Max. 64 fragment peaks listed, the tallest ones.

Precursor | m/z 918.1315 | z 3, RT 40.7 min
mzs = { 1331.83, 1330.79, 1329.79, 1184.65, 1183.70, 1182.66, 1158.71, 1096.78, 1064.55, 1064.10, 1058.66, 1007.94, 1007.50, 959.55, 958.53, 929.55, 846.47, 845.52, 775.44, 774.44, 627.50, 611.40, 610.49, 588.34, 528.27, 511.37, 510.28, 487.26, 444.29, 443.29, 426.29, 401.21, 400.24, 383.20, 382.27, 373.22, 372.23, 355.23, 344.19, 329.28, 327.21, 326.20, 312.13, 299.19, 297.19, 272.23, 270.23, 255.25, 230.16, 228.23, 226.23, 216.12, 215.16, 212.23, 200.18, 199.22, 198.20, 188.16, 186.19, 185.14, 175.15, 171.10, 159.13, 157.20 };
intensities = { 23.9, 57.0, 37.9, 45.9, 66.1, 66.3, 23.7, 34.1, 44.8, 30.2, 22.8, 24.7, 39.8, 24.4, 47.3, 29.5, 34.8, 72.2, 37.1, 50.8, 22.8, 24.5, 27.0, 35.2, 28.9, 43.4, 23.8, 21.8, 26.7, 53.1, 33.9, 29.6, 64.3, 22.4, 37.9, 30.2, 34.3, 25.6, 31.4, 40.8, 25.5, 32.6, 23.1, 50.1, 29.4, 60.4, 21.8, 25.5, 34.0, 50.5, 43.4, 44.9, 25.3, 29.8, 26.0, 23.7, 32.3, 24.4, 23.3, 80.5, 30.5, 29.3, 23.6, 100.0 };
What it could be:
1. ALNTQVIGVSTDSHFSHLAWTNTPR (0.99)
Mass error: -0.1 ppm | Share of listed intensity explained: 42% | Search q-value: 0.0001 | Species: Apis mellifera
Matched peaks: 157.20 a2, 159.13 W immonium, 175.15 y1, 185.14 b2, 255.25 y2-NH3, 272.23 y2, 299.19 b3, 355.23 y3-H2O, 373.22 y3, 382.27 b4-H2O, 400.24 b4, 487.26 y4, 510.28 b5-H2O, 528.27 b5, 588.34 y5, 627.50 b6, 774.44 y6, 845.52 y7, 846.47 y7 isotope, 958.53 y8, 959.55 y8 isotope, 1182.66 y10, 1329.79 y11

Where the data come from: Source species: Apis mellifera. Experimental condition: material: hemocytes; extract: cell-surface tryptic shaving peptides. Proteolytic enzyme: trypsin. Instrument used: Orbitrap Exploris 240. Fragmentation used: HCD. Low-resolution MS/MS; allow 0.5 m/z on fragment masses.